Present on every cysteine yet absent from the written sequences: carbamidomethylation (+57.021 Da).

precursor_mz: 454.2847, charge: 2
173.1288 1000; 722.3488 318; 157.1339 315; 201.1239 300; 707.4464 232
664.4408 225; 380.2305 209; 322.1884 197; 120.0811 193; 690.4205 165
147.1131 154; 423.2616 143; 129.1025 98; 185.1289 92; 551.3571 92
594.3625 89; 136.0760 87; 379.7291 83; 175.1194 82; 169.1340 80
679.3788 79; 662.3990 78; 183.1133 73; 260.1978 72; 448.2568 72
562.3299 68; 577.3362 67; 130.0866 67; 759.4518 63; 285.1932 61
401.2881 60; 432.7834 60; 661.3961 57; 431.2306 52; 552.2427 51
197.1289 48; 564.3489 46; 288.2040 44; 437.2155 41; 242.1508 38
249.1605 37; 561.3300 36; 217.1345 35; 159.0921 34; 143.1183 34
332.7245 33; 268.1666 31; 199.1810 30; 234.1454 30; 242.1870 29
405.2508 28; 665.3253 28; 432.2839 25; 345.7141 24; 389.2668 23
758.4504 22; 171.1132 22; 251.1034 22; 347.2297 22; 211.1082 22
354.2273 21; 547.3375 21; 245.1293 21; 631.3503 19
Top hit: SLLK[+43.0058]YIK
Estimated confidence: high, 90%
Mass error: +1.1 ppm; Share of listed intensity explained: 47%; Bonds covered: 5 of 6; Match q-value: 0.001
Annotated peaks: 173.1288 [a2], 201.1239 [b2], 707.4464 [y5], 690.4205 [y5-NH3], 147.1131 [y1], 423.2616 [y3], 129.1025 [y1-H2O], 594.3625 [y4], 136.0760 [imm. Y], 183.1133 [b2-H2O], 260.1978 [y2], 448.2568 [int. LK[+43.0058]Y], 577.3362 [y4-NH3], 130.0866 [y1-NH3], 285.1932 [int. LK[+43.0058]], 242.1870 [y2-H2O], 405.2508 [y3-H2O], 345.7141 [y5-NH3^2], 354.2273 [y5^2], 631.3503 [b5-NH3]

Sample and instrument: Source species: Arabidopsis thaliana. Sample conditions: material: whole seedlings; time: 11 days old. The proteins underwent trypsin digestion. Instrument and fragmentation method: Orbitrap Fusion Lumos, HCD.